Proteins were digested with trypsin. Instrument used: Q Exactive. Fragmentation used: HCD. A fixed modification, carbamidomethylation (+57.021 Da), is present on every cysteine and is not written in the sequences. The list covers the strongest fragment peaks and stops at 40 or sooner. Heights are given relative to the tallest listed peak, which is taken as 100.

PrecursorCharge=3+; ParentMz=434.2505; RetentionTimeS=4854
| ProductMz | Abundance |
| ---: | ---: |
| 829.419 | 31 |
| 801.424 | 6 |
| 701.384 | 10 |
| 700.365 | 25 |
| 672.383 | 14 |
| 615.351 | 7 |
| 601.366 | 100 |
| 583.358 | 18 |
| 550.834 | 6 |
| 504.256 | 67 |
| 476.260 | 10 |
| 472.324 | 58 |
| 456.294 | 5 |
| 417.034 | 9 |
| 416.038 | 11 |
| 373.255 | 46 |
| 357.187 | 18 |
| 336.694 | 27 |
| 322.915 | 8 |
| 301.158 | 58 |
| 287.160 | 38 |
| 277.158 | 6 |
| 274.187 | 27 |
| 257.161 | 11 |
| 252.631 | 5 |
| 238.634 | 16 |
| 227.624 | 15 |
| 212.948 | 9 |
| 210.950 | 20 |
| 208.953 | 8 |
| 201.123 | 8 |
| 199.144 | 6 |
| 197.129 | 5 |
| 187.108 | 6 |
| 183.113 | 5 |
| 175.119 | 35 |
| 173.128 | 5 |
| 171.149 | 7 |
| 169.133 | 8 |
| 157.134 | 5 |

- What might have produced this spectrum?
  AERFPVEVVVR (confidence 99%)

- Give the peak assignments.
  175.119 -> y_1; 274.187 -> y_2; 373.255 -> y_3; 472.324 -> y_4; 601.366 -> y_5; 550.834 -> y_9^2; 615.351 -> y_10^2; 357.187 -> b_3; 504.256 -> b_4; 252.631 -> b_4^2; 301.158 -> b_5^2; 829.419 -> b_7; 257.161 -> y_2-NH3; 583.358 -> y_5-H2O; 476.260 -> a_4; 801.424 -> a_7; 169.133 -> int PV-CO; 171.149 -> int VV-CO; 197.129 -> int PV; 199.144 -> int VV

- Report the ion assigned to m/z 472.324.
  At m/z 472.324: y_4, corresponding to the last 4 residues (VVVR), charge 1+.

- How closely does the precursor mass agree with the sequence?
  Calc. m/z 434.2506, error -0.2 ppm.

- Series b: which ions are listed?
  b3, b4, b5 and b7.